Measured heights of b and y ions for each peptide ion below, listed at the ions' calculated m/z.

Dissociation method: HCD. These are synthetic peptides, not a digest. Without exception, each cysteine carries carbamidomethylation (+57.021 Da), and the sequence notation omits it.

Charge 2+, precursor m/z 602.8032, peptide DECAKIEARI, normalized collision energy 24
132.102	30	y1
245.077	17	b2
288.203	4	y2
359.240	59	y3
405.107	31	b3
476.145	23	b4
480.768	99	y8++
488.283	37	y4
537.256	44	b9++
545.290	100	y9++
601.367	67	y5
604.240	10	b5
729.462	41	y6
800.499	38	y7
846.366	28	b7
960.530	15	y8

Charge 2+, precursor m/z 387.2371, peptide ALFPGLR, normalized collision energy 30
175.119	9	y1
185.128	25	b2
221.642	30	y4++
295.176	7	y5++
345.224	12	y3
442.277	100	y4
589.346	48	y5
702.430	2	y6

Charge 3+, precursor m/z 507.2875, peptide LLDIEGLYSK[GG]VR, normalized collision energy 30
175.119	12	y1
227.175	23	b2
274.187	18	y2
302.182	6	y4++
342.202	19	b3
383.714	18	y5++
440.256	2	y6++
455.286	3	b4
468.767	4	y7++
516.325	25	y3
533.288	8	y8++
584.329	2	b5
589.830	5	y9++
603.357	100	y4
641.350	22	b6
647.344	10	y10++
703.886	5	y11++
754.435	5	b7
766.421	100	y5
879.505	13	y6
936.526	48	y7
1065.569	29	y8
1178.653	1	y9

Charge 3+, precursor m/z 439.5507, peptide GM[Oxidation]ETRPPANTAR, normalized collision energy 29
175.119	4	y1
205.064	9	b2
296.131	1	b5++
347.204	2	y3
363.698	6	y7++
441.749	6	y8++
461.247	6	y4
492.273	38	y9++
532.284	2	y5
556.794	100	y10++
591.255	1	b5
629.337	4	y6
726.389	10	y7

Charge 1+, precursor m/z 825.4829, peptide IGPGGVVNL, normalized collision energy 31
246.145	10	y2
325.187	9	b4
345.213	10	y3
382.208	21	b5
481.277	100	b6
580.345	62	b7
655.377	91	y7
694.388	22	b8
712.399	43	y8